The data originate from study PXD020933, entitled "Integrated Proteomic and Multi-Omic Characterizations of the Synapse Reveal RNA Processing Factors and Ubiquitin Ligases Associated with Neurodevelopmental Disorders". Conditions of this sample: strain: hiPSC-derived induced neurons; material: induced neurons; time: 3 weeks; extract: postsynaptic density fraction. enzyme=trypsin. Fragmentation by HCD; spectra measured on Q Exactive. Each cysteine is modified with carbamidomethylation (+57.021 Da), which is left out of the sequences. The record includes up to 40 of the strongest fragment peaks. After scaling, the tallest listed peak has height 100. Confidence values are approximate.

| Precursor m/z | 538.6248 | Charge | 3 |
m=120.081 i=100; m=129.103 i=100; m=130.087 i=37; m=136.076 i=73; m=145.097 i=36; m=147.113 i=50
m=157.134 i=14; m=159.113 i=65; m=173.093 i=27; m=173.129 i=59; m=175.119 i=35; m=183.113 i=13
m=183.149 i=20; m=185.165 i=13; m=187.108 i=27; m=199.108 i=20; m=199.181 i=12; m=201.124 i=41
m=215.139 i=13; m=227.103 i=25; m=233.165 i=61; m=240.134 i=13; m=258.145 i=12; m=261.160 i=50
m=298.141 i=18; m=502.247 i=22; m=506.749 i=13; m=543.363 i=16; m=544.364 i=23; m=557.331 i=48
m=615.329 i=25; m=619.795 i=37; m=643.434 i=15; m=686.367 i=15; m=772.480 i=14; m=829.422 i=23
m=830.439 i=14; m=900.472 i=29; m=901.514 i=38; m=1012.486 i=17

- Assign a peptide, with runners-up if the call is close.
  1. NKVCLVDVEPEALK (99%)

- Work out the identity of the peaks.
  129.103 y(1)-H2O | 147.113 y(1) | 557.331 y(5) | 130.087 y(1)-NH3 | 900.472 y(8) | 615.329 b(5) | 829.422 b(7) | 502.247 b(4) | 686.367 y(6)